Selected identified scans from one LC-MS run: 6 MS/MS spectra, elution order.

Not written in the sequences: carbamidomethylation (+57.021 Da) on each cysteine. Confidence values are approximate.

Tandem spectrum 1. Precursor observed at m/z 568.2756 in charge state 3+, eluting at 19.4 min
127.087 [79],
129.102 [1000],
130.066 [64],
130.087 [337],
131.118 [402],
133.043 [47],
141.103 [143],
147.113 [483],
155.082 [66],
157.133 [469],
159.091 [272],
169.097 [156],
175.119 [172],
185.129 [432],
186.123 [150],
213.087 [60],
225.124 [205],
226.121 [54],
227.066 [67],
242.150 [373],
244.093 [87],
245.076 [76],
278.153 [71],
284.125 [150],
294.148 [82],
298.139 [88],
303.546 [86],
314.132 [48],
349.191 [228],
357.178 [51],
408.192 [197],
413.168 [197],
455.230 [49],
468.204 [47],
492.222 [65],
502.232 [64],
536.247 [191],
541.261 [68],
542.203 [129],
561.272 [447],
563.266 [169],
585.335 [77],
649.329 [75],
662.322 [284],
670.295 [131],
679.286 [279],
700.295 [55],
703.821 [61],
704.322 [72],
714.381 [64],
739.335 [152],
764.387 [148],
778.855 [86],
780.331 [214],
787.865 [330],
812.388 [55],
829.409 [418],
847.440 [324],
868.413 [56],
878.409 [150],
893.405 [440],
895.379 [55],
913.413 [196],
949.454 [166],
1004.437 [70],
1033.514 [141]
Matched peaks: 147.113 y1 +K, 278.153 y2 +M, 349.191 y3 +A, 561.272 y5 +PD, 662.322 y6 +T, 847.440 y8 +GK, 1033.514 y9 +W, 703.821 y12++ +EDE, 739.335 y13++ +A, 787.865 y14++ +P, 541.261 b5, 670.295 b6 +E, 913.413 b8 +WG, 778.855 b14++, 129.102 y1-H2O, 130.087 y1-NH3, 563.266 b10-NH3++, 704.322 b13-H2O++, 284.125 internal PDA, 298.139 internal PAE, 314.132 internal TPD, 413.168 internal PAED, 159.091 immonium W
Proposed peptide: KPAEDEWGKTPDAMK (very high, 99%)

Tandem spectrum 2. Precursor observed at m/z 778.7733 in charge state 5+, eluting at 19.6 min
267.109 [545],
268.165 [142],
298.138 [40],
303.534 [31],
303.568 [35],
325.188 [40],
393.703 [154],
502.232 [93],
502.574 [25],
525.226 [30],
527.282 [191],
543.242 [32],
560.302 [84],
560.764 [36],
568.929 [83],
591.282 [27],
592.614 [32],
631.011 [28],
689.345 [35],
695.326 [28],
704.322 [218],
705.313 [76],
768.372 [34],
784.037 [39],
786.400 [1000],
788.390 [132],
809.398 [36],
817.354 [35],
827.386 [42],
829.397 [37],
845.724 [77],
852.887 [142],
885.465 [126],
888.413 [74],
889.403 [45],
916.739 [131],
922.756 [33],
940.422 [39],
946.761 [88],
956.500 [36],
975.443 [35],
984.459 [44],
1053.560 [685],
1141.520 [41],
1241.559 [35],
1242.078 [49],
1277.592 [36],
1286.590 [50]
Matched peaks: 560.302 y6, 689.345 y7 +E, 786.400 y8 +P, 393.703 y8++, 885.465 y9 +V, 956.500 y10 +A, 1053.560 y11 +P, 527.282 y11++, 1242.078 y27++, 267.109 b2 +HE, 591.282 b5 +PVQ, 560.764 b10++, 704.322 b13++ +SAE, 502.232 b14+++ +P, 852.887 b16++ +AE, 568.929 b16+++, 888.413 b17++ +A, 592.614 b17+++, 845.724 b25+++, 922.756 b28+++ +SGS, 829.397 b8-NH3, 695.326 b13-H2O++, 268.165 internal PAV, 298.138 internal AEP, 325.188 internal PVQ, 543.242 internal PEASAS
Proposed peptide: HEPVQPSAHHSAEPAEAGKAETSEGSGSAPAVPEASASPK (high, 90%)

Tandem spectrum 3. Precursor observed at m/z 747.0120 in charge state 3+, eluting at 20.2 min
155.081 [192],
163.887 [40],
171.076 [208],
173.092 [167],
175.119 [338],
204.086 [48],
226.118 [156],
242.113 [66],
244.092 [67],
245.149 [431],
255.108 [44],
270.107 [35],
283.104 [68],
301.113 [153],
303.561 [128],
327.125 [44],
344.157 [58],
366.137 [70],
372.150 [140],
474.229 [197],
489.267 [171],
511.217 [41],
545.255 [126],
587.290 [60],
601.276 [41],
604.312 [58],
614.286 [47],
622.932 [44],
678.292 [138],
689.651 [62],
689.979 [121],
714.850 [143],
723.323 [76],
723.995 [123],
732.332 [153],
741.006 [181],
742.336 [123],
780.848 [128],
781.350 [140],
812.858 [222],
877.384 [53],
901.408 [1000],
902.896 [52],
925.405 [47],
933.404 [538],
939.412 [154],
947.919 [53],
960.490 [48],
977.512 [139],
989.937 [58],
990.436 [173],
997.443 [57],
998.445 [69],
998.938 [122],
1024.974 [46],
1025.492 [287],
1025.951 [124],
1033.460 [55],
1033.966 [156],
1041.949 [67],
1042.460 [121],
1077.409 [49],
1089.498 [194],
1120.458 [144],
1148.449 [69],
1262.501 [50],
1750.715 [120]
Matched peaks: 175.119 y1 +R, 245.149 y4++ +ASR, 604.312 y5 +D, 977.512 y8 +PYI, 947.919 y15++, 998.445 y16++ +T, 1033.966 y17++ +A, 723.323 y18+++ +T, 173.092 b2 +AT, 1262.501 b11, 1750.715 b15, 587.290 y5-NH3, 960.490 y8-NH3, 939.412 y15-NH3++, 989.937 y16-NH3++, 155.081 b2-H2O, 226.118 b3-H2O, 741.006 parent-H2O+++, 998.938 y16++ isotope
Proposed peptide: ATATSCRPCPCPYIDASRR (high, 90%)

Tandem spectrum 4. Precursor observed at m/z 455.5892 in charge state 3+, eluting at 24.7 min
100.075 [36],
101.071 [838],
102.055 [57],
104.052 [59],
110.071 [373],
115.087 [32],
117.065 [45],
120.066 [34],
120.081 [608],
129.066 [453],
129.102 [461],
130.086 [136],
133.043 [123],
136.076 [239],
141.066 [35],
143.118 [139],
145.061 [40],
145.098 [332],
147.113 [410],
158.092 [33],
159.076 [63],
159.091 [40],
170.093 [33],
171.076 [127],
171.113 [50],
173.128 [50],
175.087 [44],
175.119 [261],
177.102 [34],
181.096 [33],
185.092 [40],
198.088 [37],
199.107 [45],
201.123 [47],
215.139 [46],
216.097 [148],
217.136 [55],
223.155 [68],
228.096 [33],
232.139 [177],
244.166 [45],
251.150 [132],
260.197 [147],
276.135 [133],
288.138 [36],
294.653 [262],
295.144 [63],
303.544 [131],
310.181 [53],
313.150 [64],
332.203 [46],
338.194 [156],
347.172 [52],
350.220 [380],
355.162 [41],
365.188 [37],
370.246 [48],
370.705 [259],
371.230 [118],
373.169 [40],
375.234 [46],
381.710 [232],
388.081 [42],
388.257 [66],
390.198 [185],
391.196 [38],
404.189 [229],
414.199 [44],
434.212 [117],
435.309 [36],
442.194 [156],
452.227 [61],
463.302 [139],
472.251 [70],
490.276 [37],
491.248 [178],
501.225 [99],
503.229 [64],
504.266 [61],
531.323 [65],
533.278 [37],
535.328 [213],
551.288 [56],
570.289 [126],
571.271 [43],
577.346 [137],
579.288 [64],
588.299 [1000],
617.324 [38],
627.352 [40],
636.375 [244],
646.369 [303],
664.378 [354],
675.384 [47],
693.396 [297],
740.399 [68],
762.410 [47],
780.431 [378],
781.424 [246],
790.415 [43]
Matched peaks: 147.113 y1 +K, 390.198 y3 +NE, 491.248 y4 +T, 588.299 y5 +P, 294.653 y5++, 350.220 b3 +IVH, 463.302 b4 +I, 577.346 b5 +N, 664.378 b6 +S, 129.102 y1-H2O, 130.086 y1-NH3, 373.169 y3-NH3, 570.289 y5-H2O, 571.271 y5-NH3, 646.369 b6-H2O, 435.309 a4, 313.150 internal PTN, 442.194 internal PTNE, 452.227 internal HINS, 102.055 immonium E, 110.071 immonium H
Proposed peptide: IVHINSIPTNEK (very high, 99%)
Likely interfering peptide: GASGTFQLK [z=2] - 129.066 b2, 216.097 b3, 260.197 y2, 388.257 y3, 535.328 y4, 636.375 y5, 693.396 y6, 780.431 y7

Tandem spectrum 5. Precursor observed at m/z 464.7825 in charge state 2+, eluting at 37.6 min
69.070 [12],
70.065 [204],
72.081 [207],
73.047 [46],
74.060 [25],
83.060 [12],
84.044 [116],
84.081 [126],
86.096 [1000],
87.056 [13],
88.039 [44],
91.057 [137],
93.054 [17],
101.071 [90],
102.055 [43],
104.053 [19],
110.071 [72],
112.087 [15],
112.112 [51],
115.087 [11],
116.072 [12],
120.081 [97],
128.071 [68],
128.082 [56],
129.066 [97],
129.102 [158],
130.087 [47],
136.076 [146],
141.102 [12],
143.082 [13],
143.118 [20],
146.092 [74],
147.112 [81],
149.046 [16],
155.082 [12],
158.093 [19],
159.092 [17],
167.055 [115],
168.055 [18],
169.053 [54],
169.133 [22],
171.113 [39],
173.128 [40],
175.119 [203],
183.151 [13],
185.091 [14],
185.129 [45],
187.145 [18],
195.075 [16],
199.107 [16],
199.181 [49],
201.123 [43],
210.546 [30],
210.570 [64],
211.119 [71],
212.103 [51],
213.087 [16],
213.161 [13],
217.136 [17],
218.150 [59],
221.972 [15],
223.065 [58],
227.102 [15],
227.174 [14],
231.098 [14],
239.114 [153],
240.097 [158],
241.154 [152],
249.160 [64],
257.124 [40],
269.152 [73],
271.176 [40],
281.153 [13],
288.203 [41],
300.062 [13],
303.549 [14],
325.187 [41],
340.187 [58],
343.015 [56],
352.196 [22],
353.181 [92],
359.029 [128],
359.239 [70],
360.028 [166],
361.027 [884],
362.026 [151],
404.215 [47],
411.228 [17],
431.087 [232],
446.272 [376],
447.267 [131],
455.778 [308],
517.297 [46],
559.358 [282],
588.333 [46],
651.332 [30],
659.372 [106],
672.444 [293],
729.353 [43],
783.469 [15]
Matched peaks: 175.119 y1 +R, 288.203 y2 +I, 359.239 y3 +A, 446.272 y4 +S, 559.358 y5 +L, 672.444 y6 +L, 257.124 b2 +QQ, 158.093 y1-NH3, 271.176 y2-NH3, 783.469 y7-NH3, 239.114 b2-H2O, 240.097 b2-NH3, 352.196 b3-H2O, 353.181 b3-NH3, 101.071 a1, 455.778 parent-H2O++, 84.044 immonium Q-NH3, 86.096 immonium L/I, 112.087 immonium R-NH3
Proposed peptide: QQLLSAIR (very high, 99%)

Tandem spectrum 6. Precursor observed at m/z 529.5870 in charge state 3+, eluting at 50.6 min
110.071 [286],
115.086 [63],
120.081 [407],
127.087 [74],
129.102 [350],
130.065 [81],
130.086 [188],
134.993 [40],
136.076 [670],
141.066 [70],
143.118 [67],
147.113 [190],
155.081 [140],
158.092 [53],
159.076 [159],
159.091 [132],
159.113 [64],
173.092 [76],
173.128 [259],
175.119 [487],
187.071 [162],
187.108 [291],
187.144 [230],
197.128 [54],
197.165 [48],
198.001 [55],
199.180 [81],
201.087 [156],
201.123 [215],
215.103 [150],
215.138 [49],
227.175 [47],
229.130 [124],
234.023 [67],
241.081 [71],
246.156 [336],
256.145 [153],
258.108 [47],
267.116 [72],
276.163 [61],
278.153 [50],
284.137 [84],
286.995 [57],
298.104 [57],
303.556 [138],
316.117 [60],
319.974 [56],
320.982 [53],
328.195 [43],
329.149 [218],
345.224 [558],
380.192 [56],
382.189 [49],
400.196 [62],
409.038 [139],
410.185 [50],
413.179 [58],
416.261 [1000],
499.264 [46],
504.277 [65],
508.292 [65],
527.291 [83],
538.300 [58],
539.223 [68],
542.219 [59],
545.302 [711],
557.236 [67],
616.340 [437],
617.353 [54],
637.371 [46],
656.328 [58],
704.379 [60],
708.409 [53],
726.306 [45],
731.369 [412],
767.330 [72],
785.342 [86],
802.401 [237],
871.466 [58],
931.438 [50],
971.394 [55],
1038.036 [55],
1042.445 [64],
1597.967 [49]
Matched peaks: 175.119 y1 +R, 246.156 y2 +A, 345.224 y3 +V, 416.261 y4 +A, 545.302 y5 +E, 616.340 y6 +A, 731.369 y7 +D, 802.401 y8 +A, 931.438 y9 +E, 187.108 b2 +VS, 785.342 b7, 971.394 b9 +AD, 1042.445 b10 +A, 158.092 y1-NH3, 229.130 y2-NH3, 328.195 y3-NH3, 527.291 y5-H2O, 767.330 b7-H2O, 159.113 a2, 127.087 internal GP-CO, 155.081 internal GP, 159.076 internal AD-CO, 173.092 internal EA-CO, 187.071 internal AD, 201.087 internal EA, 256.145 internal PW-CO, 258.108 internal ADA, 284.137 internal PW, 413.179 internal PWE, 159.091 immonium W
Proposed peptide: VSGPWEEADAEAVAR (very high, 99%)

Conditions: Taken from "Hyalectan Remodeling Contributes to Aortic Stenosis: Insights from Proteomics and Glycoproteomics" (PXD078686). Source organism: Homo sapiens. Human aortic valve leaflets from heart transplant donors (controls) and from patients with calcific aortic valve disease, the latter split into noncalcified and calcified regions, were profiled by extracellular matrix proteomics to study hyalectan remodelling. This dataset holds the guanidine hydrochloride (core matrisome) extracts. Sample conditions: material: aortic valve leaflet; extract: 4 M guanidine hydrochloride extract (core matrisome), deglycosylated. Protein cleavage by trypsin. Mass spectrometer: Q Exactive HF. Fragmentation method: HCD.